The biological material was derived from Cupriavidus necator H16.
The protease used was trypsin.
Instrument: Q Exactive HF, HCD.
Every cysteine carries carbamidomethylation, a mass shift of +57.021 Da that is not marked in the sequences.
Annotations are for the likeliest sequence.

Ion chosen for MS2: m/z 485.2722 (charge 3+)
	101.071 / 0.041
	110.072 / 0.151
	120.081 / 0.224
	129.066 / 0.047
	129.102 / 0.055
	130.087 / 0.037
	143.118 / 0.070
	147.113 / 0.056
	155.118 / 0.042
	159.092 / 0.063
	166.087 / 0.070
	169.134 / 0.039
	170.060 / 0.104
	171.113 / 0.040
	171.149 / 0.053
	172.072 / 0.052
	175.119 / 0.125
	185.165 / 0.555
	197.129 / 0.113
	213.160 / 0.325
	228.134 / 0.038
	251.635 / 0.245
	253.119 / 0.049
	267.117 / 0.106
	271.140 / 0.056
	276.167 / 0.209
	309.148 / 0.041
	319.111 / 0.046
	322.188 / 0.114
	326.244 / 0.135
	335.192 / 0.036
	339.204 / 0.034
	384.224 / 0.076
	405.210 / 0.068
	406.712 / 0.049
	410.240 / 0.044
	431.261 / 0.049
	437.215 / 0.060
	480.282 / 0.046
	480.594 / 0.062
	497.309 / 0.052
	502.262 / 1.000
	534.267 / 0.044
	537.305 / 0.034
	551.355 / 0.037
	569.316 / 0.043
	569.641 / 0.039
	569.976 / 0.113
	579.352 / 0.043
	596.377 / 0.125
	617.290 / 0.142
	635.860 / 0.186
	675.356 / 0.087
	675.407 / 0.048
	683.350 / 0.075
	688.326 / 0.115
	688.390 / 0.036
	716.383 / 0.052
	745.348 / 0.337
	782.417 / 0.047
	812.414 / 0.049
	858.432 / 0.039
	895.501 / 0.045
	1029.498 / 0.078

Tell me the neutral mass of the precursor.
1452.795 Da, which is the difference m/z − 1.00728 multiplied by 3.

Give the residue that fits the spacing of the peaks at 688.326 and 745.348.
Taking the difference yields 57.022, in agreement with glycine (G), residue mass 57.021.

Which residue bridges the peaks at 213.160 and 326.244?
A difference of 113.084 is observed; it matches leucine or isoleucine (L/I), residue mass 113.084.

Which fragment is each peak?
- y4, 502.262
- a2, 185.165
- y7, 745.348
- b2, 213.160
- y4²⁺, 251.635
- y2, 276.167
- y5, 617.290
- b3, 326.244
- y1, 175.119
- b6, 596.377
- y6, 688.326
- y10, 1029.498
- internal LVGN, 384.224
- internal LG-CO, 143.118
- y3, 405.210
- internal VGN, 271.140
- internal GN, 172.072
- internal GA, 129.066
- b6-NH3, 579.352
- y5²⁺, 309.148
- internal GA-CO, 101.071
- internal LG, 171.113
- y8, 858.432
- internal NL, 228.134

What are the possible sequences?
VILVGNLGADPETR (0.99)